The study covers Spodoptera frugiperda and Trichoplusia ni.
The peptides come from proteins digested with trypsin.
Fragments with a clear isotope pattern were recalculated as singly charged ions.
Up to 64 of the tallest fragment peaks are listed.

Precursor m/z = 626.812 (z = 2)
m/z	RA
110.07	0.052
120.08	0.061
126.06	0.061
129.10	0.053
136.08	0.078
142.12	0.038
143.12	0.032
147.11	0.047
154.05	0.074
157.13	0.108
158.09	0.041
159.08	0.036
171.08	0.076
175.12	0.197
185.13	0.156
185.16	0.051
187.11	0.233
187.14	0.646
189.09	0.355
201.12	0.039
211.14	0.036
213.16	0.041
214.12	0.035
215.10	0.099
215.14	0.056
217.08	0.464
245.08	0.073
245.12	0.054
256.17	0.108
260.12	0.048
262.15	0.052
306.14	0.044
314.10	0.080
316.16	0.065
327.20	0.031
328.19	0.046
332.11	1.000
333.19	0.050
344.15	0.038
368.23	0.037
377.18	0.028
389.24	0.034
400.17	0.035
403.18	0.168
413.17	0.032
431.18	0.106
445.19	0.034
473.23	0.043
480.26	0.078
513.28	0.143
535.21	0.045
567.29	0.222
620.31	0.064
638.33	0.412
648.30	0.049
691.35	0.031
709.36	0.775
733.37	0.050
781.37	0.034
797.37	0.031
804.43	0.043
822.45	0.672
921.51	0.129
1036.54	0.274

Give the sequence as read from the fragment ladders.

Precursor m/z 626.812, charge 2+, neutral mass 1251.609 Da.

y series | from C-terminus | start H2O + H+ (19.018):
y1 175.12: +156.10 = R
y2 262.15: +87.03 = S
y3 333.19: +71.04 = A
y4 480.26: +147.07 = F
y5 567.29: +87.03 = S
y6 638.33: +71.04 = A
y7 709.36: +71.03 = A
y8 822.45: +113.09 = L/I
y9 921.51: +99.06 = V
y10 1036.54: +115.03 = D
Between the last y ion and the whole peptide (MH+): 216.08 = perhaps D + T, or E + S (order unknown)

b series, N-terminal end first, starting from the mass of a proton (1.007):
b2 217.08: +216.07 = perhaps D + T, or E + S (order unknown)
b3 332.11: +115.03 = D
b4 431.18: +99.07 = V

The steps fix <gap 216.07>DVLAASFASR, where a mass stands for residues that they leave open. L stands for leucine or isoleucine, which have the same mass.

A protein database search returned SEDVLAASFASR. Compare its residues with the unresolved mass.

216.07: SE, 216.075 by calculation
The whole peptide comes to 1251.610 Da, against 1251.609 measured.

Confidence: near certain, 99%
Explained peaks: 120.08 (Imm-F); 157.13 (internal-LA-CO); 158.09 (y1-NH3); 159.08 (internal-AS); 175.12 (y1); 185.13 (internal-LA); 185.16 (internal-VL-CO); 187.11 (internal-DV-CO); 189.09 (a2); 213.16 (internal-VL); 215.10 (internal-DV); 217.08 (b2); 245.08 (internal-ED); 245.12 (y2-NH3); 256.17 (internal-LAA); 262.15 (y2); 306.14 (internal-ASF); 314.10 (b3-H2O); 316.16 (y3-NH3); 328.19 (internal-DVL); 332.11 (b3); 333.19 (y3); 344.15 (internal-EDV); 377.18 (internal-AASF); 403.18 (a4); 413.17 (b4-H2O); 431.18 (b4); 480.26 (y4); 567.29 (y5); 620.31 (y6-H2O); 638.33 (y6); 691.35 (y7-H2O); 709.36 (y7); 804.43 (y8-H2O); 822.45 (y8); 921.51 (y9); 1036.54 (y10)